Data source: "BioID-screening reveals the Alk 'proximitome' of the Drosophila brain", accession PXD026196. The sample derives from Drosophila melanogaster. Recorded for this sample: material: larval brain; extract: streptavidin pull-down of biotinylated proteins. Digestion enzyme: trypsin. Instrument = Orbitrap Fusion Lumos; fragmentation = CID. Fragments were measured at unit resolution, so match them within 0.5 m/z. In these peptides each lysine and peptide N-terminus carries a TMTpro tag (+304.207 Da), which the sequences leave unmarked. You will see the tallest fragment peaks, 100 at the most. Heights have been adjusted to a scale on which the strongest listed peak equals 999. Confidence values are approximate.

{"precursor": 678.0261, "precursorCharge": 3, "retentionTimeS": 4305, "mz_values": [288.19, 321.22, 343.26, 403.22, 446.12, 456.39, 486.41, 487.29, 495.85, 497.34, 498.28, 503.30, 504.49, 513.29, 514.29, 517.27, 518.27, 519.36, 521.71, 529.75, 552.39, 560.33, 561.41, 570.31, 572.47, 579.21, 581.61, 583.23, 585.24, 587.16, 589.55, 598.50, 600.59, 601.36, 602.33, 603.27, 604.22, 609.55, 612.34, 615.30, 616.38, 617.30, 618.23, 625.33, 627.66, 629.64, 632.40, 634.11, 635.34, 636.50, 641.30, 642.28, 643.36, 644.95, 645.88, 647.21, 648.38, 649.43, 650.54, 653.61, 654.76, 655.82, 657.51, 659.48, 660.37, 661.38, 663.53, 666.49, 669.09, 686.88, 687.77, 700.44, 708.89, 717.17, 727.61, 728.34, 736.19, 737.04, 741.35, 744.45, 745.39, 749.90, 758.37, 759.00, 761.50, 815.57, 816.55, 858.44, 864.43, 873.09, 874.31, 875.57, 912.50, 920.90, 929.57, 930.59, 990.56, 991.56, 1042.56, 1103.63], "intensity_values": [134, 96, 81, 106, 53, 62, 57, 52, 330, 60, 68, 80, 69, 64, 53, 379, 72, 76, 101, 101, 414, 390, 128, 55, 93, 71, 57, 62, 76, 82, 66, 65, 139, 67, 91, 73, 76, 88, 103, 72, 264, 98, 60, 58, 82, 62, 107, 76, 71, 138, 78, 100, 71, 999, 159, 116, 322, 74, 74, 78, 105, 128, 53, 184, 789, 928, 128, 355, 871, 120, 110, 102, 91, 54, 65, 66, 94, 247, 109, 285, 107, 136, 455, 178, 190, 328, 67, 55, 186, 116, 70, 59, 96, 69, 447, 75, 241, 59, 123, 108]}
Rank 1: DVEINDLNAQVNDLR, 99%
PTMs: only the fixed ones
Chemical formula: C79[13C]7H143N23[15N]2O31
Share of listed intensity explained: 42%
Backbone bonds with an ion: 12 of 14
Measured neutral mass: 2031.056 Da
Fragment annotation: 644.95 b9++ | 758.37 b11++ | 929.57 y8 or b14++ | 552.39 b7++ | 517.27 y4 | 495.85 b6++ | 815.57 y7 or b12++ | 648.38 b3 | 744.45 y6 | 616.38 y5 | 990.56 b6 | 761.50 b4 | 600.59 b8-H2O++ | 636.50 y11++ | 288.19 y2 | 1042.56 y9 | 873.09 b13++ | 1103.63 b7 | 745.39 y6 iso1 | 403.22 y3 | 521.71 y9++ | 617.30 y5 iso1 | 912.50 y8-NH3 | 708.89 b10++ | 609.55 b8++ | 519.36 b2 | 649.43 b3 iso1 | 518.27 y4 iso1 | 875.57 b5 | 991.56 b6 iso1